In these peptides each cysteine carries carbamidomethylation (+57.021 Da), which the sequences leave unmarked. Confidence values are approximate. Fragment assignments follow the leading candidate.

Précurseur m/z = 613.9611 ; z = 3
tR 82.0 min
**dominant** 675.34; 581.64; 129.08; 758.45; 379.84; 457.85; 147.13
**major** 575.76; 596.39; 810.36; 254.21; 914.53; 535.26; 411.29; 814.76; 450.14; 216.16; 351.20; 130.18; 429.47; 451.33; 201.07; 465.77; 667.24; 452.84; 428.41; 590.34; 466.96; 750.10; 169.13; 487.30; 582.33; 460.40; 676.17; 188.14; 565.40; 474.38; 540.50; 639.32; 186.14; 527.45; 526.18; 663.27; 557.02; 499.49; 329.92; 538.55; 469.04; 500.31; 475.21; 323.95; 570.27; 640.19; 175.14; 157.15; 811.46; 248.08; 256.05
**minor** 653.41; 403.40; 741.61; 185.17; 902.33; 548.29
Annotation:
129.08: a1 or y1-H2O
147.13: y1
254.21: b2
351.20: y3
535.26: y5
538.55: y9++
540.50: b10-H3PO4++
548.29: b5-NH3
581.64: precursor-H3PO4+++
653.41: b11++
663.27: y6
667.24: y12++ or b7-H3PO4
810.36: y7
811.46: y7 13C
902.33: b8
Proposed peptides:
1. RPS[Phospho]SGEAHQFQALGFK, low
2. RPSS[Phospho]GEAHQFQALGFK, low
The site of the modification is ambiguous.
Protein match: GRASP65 homolog protein 1 (GRH1, Q04410) | Residues: 162-177 | Neutral mass: 1838.861 Da

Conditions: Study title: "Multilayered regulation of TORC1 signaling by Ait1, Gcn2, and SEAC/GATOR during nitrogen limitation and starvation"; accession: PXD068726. Sample source (organism): Saccharomyces cerevisiae. Proteins reduced/alkylated (TCEP, iodoacetamide), digested with LysC then trypsin, C18 desalted, phosphopeptides enriched with Ti(IV)-IMAC (flow-through kept for total protein); label-free LC-MS/MS on Orbitrap Fusion Lumos. The proteins were cleaved with trypsin. The mass spectrometer was Orbitrap Fusion Lumos. Fragments were measured at unit resolution, so match them within 0.5 m/z.